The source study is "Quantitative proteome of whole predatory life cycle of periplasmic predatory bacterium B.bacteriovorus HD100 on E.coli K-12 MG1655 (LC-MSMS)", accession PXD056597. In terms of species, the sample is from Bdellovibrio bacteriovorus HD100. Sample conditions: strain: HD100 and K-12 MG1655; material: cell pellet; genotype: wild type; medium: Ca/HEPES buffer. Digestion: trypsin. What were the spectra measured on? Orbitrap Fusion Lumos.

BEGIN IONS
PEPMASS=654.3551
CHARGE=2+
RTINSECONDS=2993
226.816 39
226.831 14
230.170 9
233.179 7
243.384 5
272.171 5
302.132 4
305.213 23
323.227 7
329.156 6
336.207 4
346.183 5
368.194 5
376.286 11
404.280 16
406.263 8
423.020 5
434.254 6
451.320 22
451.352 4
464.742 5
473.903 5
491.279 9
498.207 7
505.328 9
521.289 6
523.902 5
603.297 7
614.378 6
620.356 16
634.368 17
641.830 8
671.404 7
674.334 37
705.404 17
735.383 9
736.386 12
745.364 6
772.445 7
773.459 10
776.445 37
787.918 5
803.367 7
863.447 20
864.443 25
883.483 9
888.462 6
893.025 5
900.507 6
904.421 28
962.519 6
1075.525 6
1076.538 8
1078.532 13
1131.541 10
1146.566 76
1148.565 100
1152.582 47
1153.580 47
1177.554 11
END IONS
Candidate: (tmtpro)-VTEAAWNGR - 0.99
Mass error: +0.2 ppm
Intensity explained: 26%
Backbone bonds with an ion: 6 of 8
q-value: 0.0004
Protein: Fibronectin type-III domain-containing protein (Bd1117, Q6MNW3)
Position in protein: 62-70
Peaks accounted for:
ion	m/z
y3	346.18
y5	603.30
y6	674.33
y7	803.37
y8	904.42
b1	404.28
b2	505.33
b3	634.37
b4	705.40
b5	776.45
b6	962.52
y3-NH3	329.16
a1	376.29
int TEA	302.13
intact tag	305.21